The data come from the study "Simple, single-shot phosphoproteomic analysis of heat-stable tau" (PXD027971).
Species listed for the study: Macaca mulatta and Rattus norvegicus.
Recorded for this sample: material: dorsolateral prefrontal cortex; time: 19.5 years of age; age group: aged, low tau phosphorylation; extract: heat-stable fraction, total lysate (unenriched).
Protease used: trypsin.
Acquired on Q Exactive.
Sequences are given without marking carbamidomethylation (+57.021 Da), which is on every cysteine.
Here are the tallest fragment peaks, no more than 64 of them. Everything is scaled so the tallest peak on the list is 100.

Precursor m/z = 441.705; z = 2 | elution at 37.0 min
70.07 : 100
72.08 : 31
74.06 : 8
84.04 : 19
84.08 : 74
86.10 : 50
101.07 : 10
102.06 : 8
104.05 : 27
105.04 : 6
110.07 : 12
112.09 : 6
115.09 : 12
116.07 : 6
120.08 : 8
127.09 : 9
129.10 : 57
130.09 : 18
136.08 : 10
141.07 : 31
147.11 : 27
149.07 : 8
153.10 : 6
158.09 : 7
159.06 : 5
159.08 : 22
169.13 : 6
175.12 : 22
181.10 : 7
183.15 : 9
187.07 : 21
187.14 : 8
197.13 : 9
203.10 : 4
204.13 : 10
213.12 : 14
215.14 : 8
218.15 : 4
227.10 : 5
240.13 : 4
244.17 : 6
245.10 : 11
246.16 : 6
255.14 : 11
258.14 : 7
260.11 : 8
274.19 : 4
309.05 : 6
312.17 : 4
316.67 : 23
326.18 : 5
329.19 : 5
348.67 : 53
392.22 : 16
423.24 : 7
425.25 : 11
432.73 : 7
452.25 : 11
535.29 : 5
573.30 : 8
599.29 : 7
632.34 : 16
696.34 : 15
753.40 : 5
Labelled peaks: 147.11 -> y1+, 204.13 -> y2+, 452.25 -> y4+, 599.29 -> y5+, 696.34 -> y6+, 348.67 -> y6++, 187.07 -> b2+, 129.10 -> y1-H2O+, 130.09 -> y1-NH3+, 632.34 -> y6-CH4SO+, 316.67 -> y6-CH4SO++, 159.08 -> a2+, 70.07 -> Imm-P, 74.06 -> Imm-T, 84.08 -> Imm-K-NH3, 104.05 -> Imm-M, 120.08 -> Imm-F
Interpretation: ADPM[Oxidation]FTGK (confidence 99%)
PTMs: oxidation on M4; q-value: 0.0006; Protein match: G protein-regulated inducer of neurite outgrowth 1 (GPRIN1, H9FPJ5)